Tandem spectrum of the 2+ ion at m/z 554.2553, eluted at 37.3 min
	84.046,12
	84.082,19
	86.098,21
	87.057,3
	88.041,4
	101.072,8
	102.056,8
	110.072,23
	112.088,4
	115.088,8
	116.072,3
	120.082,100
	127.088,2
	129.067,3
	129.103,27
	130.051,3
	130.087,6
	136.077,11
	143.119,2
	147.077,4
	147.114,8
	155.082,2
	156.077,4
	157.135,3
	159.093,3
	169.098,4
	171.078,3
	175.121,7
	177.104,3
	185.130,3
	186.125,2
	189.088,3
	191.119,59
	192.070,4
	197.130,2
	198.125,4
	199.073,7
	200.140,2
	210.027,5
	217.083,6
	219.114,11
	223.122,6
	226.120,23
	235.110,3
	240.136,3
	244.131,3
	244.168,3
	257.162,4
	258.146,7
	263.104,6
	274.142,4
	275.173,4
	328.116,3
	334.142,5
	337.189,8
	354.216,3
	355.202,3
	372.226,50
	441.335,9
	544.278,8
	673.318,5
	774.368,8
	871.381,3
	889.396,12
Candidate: AFDTEGDPQK
Reliability: very high
Molecular formula: C47H70N12O19
Monoisotopic mass: 1106.4880 Da
Mass error: +7.2 ppm
Intensity explained: 71%
Order not shown by the fragments: A1-F2, G6-D7
Fragment matches: y1 at 147.114, y2 at 275.173, y3 at 372.226, y5 at 544.278, y6 at 673.318, y7 at 774.368, y8 at 889.396, b2 at 219.114, b3 at 334.142, y1-H2O at 129.103, y1-NH3 at 130.087, y2-H2O at 257.162, y2-NH3 at 258.146, y3-H2O at 354.216, y3-NH3 at 355.202, y8-H2O at 871.381, a2 at 191.119, int DT-CO at 189.088, int PQ-CO at 198.125, int DT-H2O at 199.073, int DT at 217.083, int PQ at 226.120, int FD-CO at 235.110, int FD at 263.104, imm(E-H2O) at 84.046, imm(K-NH3) at 84.082, imm(D) at 88.041, imm(Q) at 101.072, imm(E) at 102.056, imm(F) at 120.082

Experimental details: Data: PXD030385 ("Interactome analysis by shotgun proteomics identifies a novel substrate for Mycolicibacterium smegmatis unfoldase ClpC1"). Taxonomy: Mycolicibacterium smegmatis MC2 155. Sample conditions: strain: MC2155; treatment: anti-FLAG co-immunoprecipitation. The peptides come from proteins digested with trypsin. Recorded on Q Exactive.